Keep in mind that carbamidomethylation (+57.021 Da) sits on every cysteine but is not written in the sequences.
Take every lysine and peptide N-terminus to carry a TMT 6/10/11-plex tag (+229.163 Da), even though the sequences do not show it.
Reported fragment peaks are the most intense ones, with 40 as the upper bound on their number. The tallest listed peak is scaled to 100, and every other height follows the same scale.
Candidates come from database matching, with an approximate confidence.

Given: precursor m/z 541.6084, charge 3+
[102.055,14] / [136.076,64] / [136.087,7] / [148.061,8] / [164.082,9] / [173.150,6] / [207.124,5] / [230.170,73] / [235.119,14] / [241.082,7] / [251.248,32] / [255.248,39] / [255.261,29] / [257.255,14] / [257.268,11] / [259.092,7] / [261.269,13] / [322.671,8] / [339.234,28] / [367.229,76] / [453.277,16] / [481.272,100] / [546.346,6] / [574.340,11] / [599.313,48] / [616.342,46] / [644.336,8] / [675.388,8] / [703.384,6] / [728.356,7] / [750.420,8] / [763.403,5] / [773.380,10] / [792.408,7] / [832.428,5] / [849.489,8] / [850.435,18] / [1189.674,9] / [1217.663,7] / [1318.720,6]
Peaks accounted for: 148.061: y1; 763.403: y4; 850.435: y5; 367.229: b1; 481.272: b2; 644.336: b3; 322.671: b3 2+; 773.380: b4; 1217.663: b6; 259.092: y2-H2O; 832.428: y5-H2O; 339.234: a1; 453.277: a2; 616.342: a3; 1189.674: a6; 574.340: int. ESK; 703.384: int. ESKE; 102.055: Imm-E; 136.076: Imm-Y; 230.170: cleaved tag
Best hit: HNYESKEEE
P(correct): 99%
PTMs: only the fixed ones
Elemental formula: C64[13C]8H109N15[15N]2O25
Calculated monoisotopic mass: 1621.7990 Da
Error: +2.7 ppm
Explained intensity: 65%
Protein match: Complex III subunit 9 (A0A3Q2EHL1)
Organism: Cyprinodon variegatus
Observed mass: 1621.803 Da
Residues the ladder does not order: none

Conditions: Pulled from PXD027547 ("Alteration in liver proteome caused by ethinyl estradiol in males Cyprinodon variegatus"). The sample originates from Cyprinodon variegatus. For digestion, trypsin was used. Source instrument: LTQ Orbitrap Elite.